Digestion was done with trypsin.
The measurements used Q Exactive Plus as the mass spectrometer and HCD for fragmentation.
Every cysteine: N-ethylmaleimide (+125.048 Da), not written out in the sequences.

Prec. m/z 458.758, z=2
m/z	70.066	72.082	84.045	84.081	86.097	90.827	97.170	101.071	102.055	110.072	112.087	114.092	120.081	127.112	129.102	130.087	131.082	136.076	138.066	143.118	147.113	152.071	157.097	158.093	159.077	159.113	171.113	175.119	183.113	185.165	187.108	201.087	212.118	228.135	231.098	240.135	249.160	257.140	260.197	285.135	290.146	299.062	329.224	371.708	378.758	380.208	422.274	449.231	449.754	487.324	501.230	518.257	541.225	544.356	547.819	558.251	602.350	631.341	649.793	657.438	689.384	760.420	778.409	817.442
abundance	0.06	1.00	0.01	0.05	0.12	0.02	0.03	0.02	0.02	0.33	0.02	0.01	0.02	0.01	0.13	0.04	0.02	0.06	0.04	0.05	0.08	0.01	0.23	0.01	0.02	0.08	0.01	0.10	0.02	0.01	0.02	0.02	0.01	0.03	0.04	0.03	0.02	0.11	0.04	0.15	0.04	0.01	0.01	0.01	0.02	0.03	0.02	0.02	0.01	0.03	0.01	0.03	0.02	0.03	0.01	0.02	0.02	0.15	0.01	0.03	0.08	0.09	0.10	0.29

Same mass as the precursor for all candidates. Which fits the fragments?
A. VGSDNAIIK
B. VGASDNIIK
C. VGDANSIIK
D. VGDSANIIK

Best fit: B
b and y ions matched to peaks: 5 for A, 9 for B, 5 for C and 6 for D.

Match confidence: 99%
Assignments: 147.113 y1; 260.197 y2; 487.324 y4; 602.350 y5; 689.384 y6; 760.420 y7; 817.442 y8; 157.097 b2; 228.135 b3; 130.087 y1-NH3; 371.708 y7-H2O++; 129.102 a2; 449.754 prec-H2O++; 131.082 internal-AS-CO; 159.077 internal-AS; 72.082 imm V; 84.081 imm K-NH3; 86.097 imm L/I